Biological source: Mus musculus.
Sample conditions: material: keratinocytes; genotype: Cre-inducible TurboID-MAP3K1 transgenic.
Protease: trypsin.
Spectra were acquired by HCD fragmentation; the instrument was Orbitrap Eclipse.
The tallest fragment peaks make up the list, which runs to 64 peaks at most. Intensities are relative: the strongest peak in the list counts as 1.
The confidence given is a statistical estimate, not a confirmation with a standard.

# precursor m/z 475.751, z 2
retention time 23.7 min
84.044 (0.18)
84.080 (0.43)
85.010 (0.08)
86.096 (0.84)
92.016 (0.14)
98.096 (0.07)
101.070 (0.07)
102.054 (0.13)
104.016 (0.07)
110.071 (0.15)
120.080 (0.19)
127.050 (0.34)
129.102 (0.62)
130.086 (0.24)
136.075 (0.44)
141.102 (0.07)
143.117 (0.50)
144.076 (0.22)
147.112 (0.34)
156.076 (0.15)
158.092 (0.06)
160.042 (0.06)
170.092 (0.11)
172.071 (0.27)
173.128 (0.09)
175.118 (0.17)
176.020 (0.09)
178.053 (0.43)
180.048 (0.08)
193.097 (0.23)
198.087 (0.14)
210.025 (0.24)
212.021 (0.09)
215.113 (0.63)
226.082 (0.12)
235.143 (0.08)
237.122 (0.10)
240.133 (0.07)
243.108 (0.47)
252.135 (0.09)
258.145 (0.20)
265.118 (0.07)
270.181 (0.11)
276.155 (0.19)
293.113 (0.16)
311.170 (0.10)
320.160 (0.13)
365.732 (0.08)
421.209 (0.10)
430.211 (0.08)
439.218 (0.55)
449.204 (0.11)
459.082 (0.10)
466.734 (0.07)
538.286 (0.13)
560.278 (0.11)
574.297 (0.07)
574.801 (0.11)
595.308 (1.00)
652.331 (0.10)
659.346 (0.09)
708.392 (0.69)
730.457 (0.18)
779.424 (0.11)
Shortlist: unknown
Observed mass: 949.487 Da